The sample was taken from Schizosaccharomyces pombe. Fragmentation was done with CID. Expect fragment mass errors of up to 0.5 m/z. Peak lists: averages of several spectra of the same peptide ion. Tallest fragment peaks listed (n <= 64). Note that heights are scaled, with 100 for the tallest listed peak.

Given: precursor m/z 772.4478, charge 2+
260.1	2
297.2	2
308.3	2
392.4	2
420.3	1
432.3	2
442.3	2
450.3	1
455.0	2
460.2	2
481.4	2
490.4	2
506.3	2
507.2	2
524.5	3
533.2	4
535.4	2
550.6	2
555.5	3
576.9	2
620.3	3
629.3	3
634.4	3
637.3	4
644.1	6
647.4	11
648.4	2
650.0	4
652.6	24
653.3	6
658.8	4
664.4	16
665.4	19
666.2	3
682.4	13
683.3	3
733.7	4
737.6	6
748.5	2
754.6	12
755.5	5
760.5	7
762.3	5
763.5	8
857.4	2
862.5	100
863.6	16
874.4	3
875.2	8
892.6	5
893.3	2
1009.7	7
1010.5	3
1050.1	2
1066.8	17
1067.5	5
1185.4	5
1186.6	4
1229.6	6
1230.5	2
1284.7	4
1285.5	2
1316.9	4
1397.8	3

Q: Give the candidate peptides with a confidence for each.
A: LNSYGFPLPPVVLK
Confidence in the match: 0.99

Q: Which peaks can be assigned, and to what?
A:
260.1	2 [?]
297.2	2 [b3-H2O]
308.3	2 [?]
392.4	2 [?]
420.3	1 [?]
432.3	2 [?]
442.3	2 [?]
450.3	1 [?]
455.0	2 [?]
460.2	2 [b4-H2O]
481.4	2 [?]
490.4	2 [?]
506.3	2 [?]
507.2	2 [?]
524.5	3 [?]
533.2	4 [?]
535.4	2 [b5]
550.6	2 [?]
555.5	3 [y5]
576.9	2 [?]
620.3	3 [?]
629.3	3 [?]
634.4	3 [y6-H2O]
637.3	4 [?]
644.1	6 [?]
647.4	11 [?]
648.4	2 [?]
650.0	4 [?]
652.6	24 [y6]
653.3	6 [?]
658.8	4 [?]
664.4	16 [b6-H2O]
665.4	19 [b6-NH3]
666.2	3 [?]
682.4	13 [b6]
683.3	3 [b6 M+1]
733.7	4 [?]
737.6	6 [?]
748.5	2 [y7-NH3]
754.6	12 [?]
755.5	5 [?]
760.5	7 [?]
762.3	5 [b7-NH3]
763.5	8 [prec-H2O²⁺]
857.4	2 [?]
862.5	100 [y8]
863.6	16 [y8 M+1]
874.4	3 [b8-H2O]
875.2	8 [?]
892.6	5 [b8]
893.3	2 [?]
1009.7	7 [y9]
1010.5	3 [?]
1050.1	2 [?]
1066.8	17 [y10]
1067.5	5 [?]
1185.4	5 [?]
1186.6	4 [?]
1229.6	6 [?]
1230.5	2 [?]
1284.7	4 [b12]
1285.5	2 [b12 M+1]
1316.9	4 [y12]
1397.8	3 [b13]

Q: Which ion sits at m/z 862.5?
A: m/z 862.5 is due to y8, that is, the last 8 residues (PLPPVVLK), charge 1+.